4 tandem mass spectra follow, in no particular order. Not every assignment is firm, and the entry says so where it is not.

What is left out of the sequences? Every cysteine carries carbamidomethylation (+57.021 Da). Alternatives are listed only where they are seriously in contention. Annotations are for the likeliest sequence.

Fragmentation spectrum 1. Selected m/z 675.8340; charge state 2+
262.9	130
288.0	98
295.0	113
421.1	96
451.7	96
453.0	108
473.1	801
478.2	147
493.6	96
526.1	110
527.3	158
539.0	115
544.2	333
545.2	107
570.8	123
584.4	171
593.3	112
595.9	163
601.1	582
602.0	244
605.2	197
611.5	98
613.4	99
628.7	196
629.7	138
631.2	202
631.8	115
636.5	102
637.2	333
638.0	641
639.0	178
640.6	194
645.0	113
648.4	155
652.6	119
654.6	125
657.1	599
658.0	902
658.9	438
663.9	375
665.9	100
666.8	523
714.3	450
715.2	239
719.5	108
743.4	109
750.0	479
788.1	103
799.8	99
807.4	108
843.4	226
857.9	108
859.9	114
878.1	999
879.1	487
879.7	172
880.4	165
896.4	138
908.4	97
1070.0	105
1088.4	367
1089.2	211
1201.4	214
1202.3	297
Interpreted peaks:
b(9) 878.1
y(4) 473.1
y(6) 601.1
precursor-H2O++ 666.8
b(9) isotope 879.1
y(7) 714.3
b(11) 1088.4
y(5) 544.2
b(6) 637.2
y(6) isotope 602.0
y(7) isotope 715.2
y(8) 843.4
b(12) 1201.4
y(2) 262.9
y(5)-H2O 526.1
y(5) isotope 545.2
b(4) 421.1
Match: ADYASELGAPIIM
ID confidence: almost certain
Precursor error: -0.2 ppm
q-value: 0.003
Termini: one end was not made by the enzyme

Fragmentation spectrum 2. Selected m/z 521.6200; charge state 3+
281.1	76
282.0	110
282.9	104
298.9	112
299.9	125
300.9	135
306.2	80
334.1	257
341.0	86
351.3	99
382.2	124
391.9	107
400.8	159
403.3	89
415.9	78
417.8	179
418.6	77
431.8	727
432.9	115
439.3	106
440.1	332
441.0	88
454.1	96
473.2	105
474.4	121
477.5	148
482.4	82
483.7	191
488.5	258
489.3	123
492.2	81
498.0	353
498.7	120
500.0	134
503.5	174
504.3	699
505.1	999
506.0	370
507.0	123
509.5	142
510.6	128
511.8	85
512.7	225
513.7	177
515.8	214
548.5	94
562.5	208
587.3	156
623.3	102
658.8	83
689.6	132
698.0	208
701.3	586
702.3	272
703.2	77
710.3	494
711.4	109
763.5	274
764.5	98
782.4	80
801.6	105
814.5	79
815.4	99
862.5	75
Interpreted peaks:
b(8)++ 431.8
y(6) 701.3
y(13)+++ 498.0
y(4) 440.1
b(7) 763.5
y(6) isotope 702.3
precursor-H2O+++ 515.8
y(12)++ 698.0
b(10)++ 562.5
y(7)++ 400.8
y(5) 587.3
b(7)++ 382.2
b(7) isotope 764.5
y(4) isotope 441.0
y(3) 341.0
b(8) 862.5
Match: APIRPDIVNFVHAN
ID confidence: almost certain
Precursor error: +1.1 ppm
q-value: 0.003
Termini: one end was not made by the enzyme

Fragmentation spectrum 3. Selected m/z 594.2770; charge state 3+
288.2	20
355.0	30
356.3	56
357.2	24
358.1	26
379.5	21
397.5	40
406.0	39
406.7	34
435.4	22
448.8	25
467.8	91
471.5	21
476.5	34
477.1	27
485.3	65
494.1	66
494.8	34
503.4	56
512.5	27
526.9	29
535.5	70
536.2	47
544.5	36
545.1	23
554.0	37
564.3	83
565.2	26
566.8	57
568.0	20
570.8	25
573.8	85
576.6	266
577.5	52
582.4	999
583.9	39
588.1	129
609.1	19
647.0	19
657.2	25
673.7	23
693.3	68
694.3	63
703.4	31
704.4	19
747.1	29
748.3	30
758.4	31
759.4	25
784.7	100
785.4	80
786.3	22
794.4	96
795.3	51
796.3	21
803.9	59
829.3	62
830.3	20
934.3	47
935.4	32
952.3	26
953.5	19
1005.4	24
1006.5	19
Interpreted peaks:
y(14)-H2O++ 784.7
y(6) 794.4
y(8)-H2O++ 467.8
y(4) 564.3
y(5) 693.3
b(8) 829.3
y(6) isotope 795.3
b(7) 758.4
b(3) 358.1
y(4) isotope 565.2
y(8) 952.3
b(6) 657.2
y(2) 288.2
b(8) isotope 830.3
y(8) isotope 953.5
Match: GHYLN[Deamidated]ATAGTTEEM[Oxidation]LR
ID confidence: highly likely
Precursor error: -0.3 ppm
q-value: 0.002

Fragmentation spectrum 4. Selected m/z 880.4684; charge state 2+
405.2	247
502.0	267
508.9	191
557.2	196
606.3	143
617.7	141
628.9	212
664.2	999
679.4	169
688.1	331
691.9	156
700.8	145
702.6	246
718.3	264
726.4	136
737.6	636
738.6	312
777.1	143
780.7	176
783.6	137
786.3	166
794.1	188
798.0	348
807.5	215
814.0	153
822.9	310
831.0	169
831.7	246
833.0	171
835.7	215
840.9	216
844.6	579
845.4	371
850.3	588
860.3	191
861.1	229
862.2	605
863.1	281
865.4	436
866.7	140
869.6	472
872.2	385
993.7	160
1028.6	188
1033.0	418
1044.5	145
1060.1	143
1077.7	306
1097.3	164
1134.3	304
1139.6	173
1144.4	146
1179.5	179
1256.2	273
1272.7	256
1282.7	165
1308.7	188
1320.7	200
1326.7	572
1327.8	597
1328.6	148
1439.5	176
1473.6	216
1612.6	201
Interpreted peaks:
y(14)++ 664.2
y(15)++ 737.6
y(14) isotope 1327.8
y(17)++ 844.6
y(14) 1326.7
a(4) 405.2
b(7) 702.6
y(15) 1473.6
y(16)++ 794.1
y(14)-H2O 1308.7
Match: ATLFPGDGIGPEISASVK as its M+1 isotope
ID confidence: less likely
Close rivals: ATLFPGDGIGPEIASSVK as its M+1 isotope (less likely)

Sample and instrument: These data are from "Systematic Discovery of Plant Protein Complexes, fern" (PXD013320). The biological material was derived from Ceratopteris richardii. Native protein complexes of fern (Ceratopteris richardii) frond extract were separated by size exclusion chromatography to profile co-fractionating proteins. Runs are consecutive fractions of a single separation, with no treatment comparison. Digestion: trypsin. The mass spectrometer used for acquisition was Orbitrap Fusion. The fragment scans are low resolution (about ±0.5 m/z).